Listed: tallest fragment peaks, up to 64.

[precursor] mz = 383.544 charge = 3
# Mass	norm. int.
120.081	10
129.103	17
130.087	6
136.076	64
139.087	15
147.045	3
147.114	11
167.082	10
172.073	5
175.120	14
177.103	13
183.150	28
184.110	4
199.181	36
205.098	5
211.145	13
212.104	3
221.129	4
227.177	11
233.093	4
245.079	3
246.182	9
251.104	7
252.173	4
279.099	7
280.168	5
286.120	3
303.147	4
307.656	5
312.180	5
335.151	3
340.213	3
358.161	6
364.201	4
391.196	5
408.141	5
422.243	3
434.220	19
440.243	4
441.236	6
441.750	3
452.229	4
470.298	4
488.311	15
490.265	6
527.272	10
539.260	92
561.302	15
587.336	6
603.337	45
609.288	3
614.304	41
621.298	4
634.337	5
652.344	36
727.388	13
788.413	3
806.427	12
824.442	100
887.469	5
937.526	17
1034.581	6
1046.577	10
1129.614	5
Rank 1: (cam)-GPLPLSSQHR
Confidence in the match: high
Lower-ranked matches: none in contention
PTMs: carbamidomethylation on the N-terminus | Theoretical neutral mass: 1147.6098 Da | Species: Homo sapiens | Residues whose order the peaks leave open: none
Explained peaks: 175.120: y1; 184.110: a2; 212.104: b2; 307.656: y5^2; 312.180: y2; 364.201: y6^2; 422.243: b4; 440.243: y3; 527.272: y4; 614.304: y5; 727.388: y6; 806.427: y7-H2O; 824.442: y7; 937.526: y8; 1034.581: y9

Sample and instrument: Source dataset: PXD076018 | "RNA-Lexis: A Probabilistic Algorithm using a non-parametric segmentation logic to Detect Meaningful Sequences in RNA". This sample is of Homo sapiens origin. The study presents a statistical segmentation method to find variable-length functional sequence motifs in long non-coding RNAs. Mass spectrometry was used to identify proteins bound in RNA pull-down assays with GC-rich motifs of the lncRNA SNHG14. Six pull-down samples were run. The sample was digested using trypsin. Spectra were acquired on Orbitrap Exploris 480. These are deconvoluted peaks, so an ion of higher charge, the precursor included, can appear at its 1+ m/z.